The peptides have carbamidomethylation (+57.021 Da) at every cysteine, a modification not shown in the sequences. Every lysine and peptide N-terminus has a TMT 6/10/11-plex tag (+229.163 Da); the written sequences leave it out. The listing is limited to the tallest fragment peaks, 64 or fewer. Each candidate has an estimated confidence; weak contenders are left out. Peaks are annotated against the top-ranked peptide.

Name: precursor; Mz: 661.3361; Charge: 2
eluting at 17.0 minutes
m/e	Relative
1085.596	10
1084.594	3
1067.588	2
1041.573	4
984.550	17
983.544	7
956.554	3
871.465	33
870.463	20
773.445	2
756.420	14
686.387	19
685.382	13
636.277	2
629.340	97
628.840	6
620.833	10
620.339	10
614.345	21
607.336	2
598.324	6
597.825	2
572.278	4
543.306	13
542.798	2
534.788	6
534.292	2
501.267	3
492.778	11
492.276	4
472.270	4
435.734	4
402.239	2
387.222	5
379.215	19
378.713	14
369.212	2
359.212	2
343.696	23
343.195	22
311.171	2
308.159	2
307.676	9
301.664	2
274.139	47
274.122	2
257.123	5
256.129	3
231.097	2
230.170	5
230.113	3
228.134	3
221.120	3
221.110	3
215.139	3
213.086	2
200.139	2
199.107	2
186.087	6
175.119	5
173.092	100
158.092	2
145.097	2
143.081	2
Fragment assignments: [(175.119, "y1 +R"), (636.277, "y5"), (359.212, "b1 +E"), (686.387, "b4 +LVD"), (158.092, "y1-NH3"), (572.278, "y5-CH4SO"), (230.170, "cleaved tag")]
Proposed peptides:
1. ELVDM(+15.99)ANER (prob. 0.90)
Mods: oxidation on M5; Monoisotopic mass: 1320.6547 Da; Intensity explained: 6%; Backbone bonds with an ion: 3 of 8; Protein match: Serine/threonine-protein phosphatase (DQK91_09480, A0A6P1ZGM3); Residues: 268-276; Order not shown by the fragments: L2-D4, M5-E8

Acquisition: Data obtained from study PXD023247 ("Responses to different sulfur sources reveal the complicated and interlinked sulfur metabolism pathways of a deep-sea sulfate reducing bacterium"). The origin of the sample is Oceanidesulfovibrio marinus. Sample conditions: run type: fraction series; strain: CS1; material: cells. Protease used: trypsin. Instrument and fragmentation method: Q Exactive Plus, HCD.